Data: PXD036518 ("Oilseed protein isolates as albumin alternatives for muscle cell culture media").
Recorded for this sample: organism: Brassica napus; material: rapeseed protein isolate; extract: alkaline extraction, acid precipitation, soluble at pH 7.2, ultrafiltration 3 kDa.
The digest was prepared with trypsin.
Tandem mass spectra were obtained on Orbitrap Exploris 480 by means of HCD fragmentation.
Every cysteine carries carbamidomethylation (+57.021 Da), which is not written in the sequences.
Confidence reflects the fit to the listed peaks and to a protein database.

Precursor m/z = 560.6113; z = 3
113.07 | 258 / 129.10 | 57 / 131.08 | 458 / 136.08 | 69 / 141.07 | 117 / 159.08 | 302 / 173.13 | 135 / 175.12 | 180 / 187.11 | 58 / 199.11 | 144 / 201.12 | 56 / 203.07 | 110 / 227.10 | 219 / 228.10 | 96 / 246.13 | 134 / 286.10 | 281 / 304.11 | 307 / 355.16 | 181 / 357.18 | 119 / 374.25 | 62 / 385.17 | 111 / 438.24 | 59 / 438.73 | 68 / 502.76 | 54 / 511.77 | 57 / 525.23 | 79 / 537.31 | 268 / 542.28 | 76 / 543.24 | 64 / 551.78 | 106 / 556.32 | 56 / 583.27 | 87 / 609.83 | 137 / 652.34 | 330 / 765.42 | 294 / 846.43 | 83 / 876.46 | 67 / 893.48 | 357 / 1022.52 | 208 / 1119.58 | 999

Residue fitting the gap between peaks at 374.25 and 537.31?
Spacing 163.06 -> tyrosine (Y), residue mass 163.06.

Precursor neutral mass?
Computed: 1678.812 Da. Method: (m/z − 1.00728) × 3.

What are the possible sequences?
GTSDTVPEQLDYAKR
Confidence: 99%
Next best: n/a

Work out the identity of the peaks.
131.08 (a2) | 136.08 (imm Y) | 141.07 (b2-18) | 159.08 (b2) | 173.13 (internal TV-28) | 175.12 (y1) | 199.11 (internal PE-28) | 201.12 (internal TV) | 203.07 (internal SD) | 227.10 (internal PE) | 228.10 (b3-18) | 286.10 (internal TSD-18) | 304.11 (internal TSD) | 355.16 (internal PEQ) | 357.18 (internal QLD) | 374.25 (y3) | 438.24 (y7-18^2) | 438.73 (y7-17^2) | 502.76 (y8-18^2) | 511.77 (y8^2) | 537.31 (y4) | 543.24 (b6-18) | 551.78 (y9-17^2) | 583.27 (internal PEQLD) | 609.83 (y10^2) | 652.34 (y5) | 765.42 (y6) | 876.46 (y7-17) | 893.48 (y7) | 1022.52 (y8) | 1119.58 (y9)

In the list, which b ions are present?
b2.

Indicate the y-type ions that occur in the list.
y1, y3, y4, y5, y6, y7, y8, y9 and y10.

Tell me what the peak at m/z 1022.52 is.
m/z 1022.52 is y8: the last 8 residues (EQLDYAKR), charge 1+.

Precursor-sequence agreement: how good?
The m/z calculates to 560.6127, so the error is -2.5 ppm.